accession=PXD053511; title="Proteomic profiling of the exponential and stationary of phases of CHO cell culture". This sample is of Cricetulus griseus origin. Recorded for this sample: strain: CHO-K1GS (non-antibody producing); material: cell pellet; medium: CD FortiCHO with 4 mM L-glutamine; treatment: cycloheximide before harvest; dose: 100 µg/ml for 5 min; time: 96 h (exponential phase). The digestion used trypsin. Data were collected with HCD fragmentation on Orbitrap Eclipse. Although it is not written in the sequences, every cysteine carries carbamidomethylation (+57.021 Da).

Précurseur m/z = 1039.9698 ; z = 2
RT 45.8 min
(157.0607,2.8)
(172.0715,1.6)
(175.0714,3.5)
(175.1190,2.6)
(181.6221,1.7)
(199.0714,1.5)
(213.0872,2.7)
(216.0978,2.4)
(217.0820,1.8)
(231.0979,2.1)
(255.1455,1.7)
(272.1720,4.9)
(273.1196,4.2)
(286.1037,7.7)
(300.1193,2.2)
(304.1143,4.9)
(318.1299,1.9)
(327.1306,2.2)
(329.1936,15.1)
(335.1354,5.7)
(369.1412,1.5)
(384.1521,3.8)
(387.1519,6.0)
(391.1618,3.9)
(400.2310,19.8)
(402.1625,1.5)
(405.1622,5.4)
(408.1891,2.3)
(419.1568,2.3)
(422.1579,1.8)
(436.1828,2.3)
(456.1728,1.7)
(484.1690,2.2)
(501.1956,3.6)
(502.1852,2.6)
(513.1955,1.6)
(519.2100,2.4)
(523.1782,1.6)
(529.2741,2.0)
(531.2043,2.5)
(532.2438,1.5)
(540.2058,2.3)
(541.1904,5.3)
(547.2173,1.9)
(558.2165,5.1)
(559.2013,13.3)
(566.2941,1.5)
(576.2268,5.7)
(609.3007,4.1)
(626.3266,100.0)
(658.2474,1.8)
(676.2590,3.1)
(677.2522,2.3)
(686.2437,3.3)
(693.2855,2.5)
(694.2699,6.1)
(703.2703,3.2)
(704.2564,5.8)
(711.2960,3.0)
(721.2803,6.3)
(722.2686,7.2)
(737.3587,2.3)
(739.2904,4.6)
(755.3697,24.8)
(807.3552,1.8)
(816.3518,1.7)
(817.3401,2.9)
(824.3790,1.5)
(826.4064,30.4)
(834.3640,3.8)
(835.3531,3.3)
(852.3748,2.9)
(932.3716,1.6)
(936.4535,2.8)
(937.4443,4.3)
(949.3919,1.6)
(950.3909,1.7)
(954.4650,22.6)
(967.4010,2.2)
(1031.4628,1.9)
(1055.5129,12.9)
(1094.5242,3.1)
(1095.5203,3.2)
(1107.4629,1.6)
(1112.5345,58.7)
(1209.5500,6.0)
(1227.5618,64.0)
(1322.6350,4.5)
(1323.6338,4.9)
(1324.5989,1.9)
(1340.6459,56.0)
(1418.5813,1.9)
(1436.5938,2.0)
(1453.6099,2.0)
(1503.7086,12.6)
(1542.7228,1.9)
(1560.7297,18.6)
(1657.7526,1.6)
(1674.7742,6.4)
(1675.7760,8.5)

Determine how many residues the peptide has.
It contains 20 residues.

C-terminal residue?
That is arginine (R).

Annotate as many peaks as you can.
- 157.0607: b(2)-H2O
- 172.0715: NG internal
- 175.0714: b(2)
- 175.1190: y(1)
- 199.0714: SE-H2O internal
- 213.0872: ET-H2O internal
- 216.0978: TN internal
- 217.0820: SE internal
- 231.0979: ET internal
- 255.1455: y(2)-NH3
- 272.1720: y(2)
- 273.1196: TNG internal
- 286.1037: b(3)-H2O
- 300.1193: SET-H2O internal
- 304.1143: b(3)
- 318.1299: SET internal
- 329.1936: y(3)
- 335.1354: NGY internal
- 387.1519: b(4)-H2O
- 400.2310: y(4)
- 402.1625: ETNG internal
- 405.1622: b(4)
- 436.1828: TNGY internal
- 501.1956: b(5)-H2O
- 519.2100: b(5)
- 529.2741: y(5)
- 558.2165: b(6)-H2O
- 559.2013: b(6)-NH3
- 576.2268: b(6)
- 609.3007: y(6)-NH3
- 626.3266: y(6)
- 711.2960: a(7)
- 721.2803: b(7)-H2O
- 722.2686: b(7)-NH3
- 737.3587: y(7)-H2O
- 739.2904: b(7)
- 755.3697: y(7)
- 824.3790: a(8)
- 826.4064: y(8)
- 834.3640: b(8)-H2O
- 835.3531: b(8)-NH3
- 852.3748: b(8)
- 936.4535: y(9)-H2O
- 937.4443: y(9)-NH3
- 949.3919: b(9)-H2O
- 950.3909: b(9)-H2O iso1
- 954.4650: y(9)
- 967.4010: b(9)
- 1031.4628: prec-NH3 2+
- 1055.5129: y(10)
- 1094.5242: y(11)-H2O
- 1095.5203: y(11)-H2O iso1
- 1107.4629: b(11)-H2O
- 1112.5345: y(11)
- 1209.5500: y(12)-H2O
- 1227.5618: y(12)
- 1322.6350: y(13)-H2O
- 1323.6338: y(13)-H2O iso1
- 1340.6459: y(13)
- 1436.5938: b(14)-NH3
- 1453.6099: b(14)
- 1503.7086: y(14)
- 1542.7228: y(15)-H2O
- 1560.7297: y(15)
- 1657.7526: y(16)-NH3
- 1674.7742: y(16)
- 1675.7760: y(16) iso1

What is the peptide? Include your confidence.
SSETNGYLDGTQAEPEAGPR, probability 0.99